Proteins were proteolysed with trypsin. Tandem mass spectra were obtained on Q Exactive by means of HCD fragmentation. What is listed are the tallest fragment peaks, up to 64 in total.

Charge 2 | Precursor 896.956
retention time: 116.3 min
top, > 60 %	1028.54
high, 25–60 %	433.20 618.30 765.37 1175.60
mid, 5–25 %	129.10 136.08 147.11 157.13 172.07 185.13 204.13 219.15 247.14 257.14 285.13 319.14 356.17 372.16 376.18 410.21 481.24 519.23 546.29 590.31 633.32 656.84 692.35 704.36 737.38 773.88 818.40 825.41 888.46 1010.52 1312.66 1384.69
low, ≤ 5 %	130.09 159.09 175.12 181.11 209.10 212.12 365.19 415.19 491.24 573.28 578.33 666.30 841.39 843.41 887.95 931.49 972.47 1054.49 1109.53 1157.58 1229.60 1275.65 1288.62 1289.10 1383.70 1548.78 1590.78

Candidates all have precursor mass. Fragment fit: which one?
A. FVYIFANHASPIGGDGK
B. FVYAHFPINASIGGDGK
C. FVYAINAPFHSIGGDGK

B, which is FVYAHFPINASIGGDGK. Compare the matched b and y ions: 10 for A, 21 for B and 14 for C.

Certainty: firm, 99%
Explained peaks: 1028.54 = y11 | 765.37 = b6 | 1175.60 = y12 | 618.30 = b5 | 433.20 = y5 | 590.31 = a5 | 204.13 = y2 | 1312.66 = y13 | 247.14 = b2 | 410.21 = b3 | 285.13 = internal HF | 219.15 = a2 | 737.38 = a6 | 129.10 = y1-H2O | 136.08 = imm Y | 656.84 = y13++ | 633.32 = y7 | 546.29 = y6 | 372.16 = internal YAH | 818.40 = y9 | 773.88 = y15++ | 356.17 = internal AHF | 257.14 = internal HF-CO | 519.23 = internal YAHF | 888.46 = p-H2O++ M+1 | 376.18 = y4 | 147.11 = y1 | 704.36 = y8 | 481.24 = b4 | 1010.52 = y11-H2O | 692.35 = y14++ | 887.95 = p-H2O++ | 1383.70 = y14 | 209.10 = internal AH | 130.09 = y1-NH3 | 931.49 = y10 | 415.19 = y5-H2O | 181.11 = internal AH-CO